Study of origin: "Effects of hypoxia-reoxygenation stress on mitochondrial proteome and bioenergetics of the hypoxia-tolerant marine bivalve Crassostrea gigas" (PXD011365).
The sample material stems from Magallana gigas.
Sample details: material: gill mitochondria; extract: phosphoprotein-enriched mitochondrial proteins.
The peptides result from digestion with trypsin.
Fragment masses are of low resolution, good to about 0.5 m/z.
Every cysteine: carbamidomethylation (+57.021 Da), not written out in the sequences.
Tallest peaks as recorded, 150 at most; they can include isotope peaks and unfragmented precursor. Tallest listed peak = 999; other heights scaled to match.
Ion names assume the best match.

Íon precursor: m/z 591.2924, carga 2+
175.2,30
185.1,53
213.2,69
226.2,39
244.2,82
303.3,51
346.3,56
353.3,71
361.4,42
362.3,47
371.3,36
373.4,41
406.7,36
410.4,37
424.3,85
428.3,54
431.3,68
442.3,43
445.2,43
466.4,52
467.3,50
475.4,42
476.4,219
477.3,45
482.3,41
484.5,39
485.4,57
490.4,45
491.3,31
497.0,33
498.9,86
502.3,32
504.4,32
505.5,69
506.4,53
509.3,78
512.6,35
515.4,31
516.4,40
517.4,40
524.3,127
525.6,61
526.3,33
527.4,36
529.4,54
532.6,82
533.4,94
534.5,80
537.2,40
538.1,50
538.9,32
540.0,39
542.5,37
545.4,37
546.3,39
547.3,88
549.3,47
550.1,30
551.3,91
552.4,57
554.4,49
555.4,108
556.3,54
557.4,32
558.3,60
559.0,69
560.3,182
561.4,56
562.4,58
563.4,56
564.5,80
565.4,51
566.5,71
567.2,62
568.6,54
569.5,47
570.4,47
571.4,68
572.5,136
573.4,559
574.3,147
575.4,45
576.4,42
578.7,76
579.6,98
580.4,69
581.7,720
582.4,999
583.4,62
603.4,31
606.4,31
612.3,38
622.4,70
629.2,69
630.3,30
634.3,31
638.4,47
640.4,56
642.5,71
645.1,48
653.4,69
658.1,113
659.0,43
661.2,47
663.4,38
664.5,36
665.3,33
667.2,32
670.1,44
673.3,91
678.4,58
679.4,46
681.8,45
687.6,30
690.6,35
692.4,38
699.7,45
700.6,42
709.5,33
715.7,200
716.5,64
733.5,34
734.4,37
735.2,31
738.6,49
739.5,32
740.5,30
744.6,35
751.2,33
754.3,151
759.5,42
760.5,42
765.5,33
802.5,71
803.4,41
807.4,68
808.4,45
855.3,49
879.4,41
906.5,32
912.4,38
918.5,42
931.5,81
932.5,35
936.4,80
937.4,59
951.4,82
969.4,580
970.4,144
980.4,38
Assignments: 175.2: y1, 524.3: y4, 754.3: y6, 855.3: y7, 912.4: y8, 969.4: y9, 213.2: b2, 658.1: b7, 951.4: y9-H2O, 476.4: y9-H2O²⁺, 582.4: p-H2O²⁺, 659.0: b7 iso1, 970.4: y9 iso1
Best match: LVGGTTEYEGR
Confidence in the match: 0.50
Also possible: IVGGTTEYEGR (0.50)
Precursor neutral mass: 1180.570 Da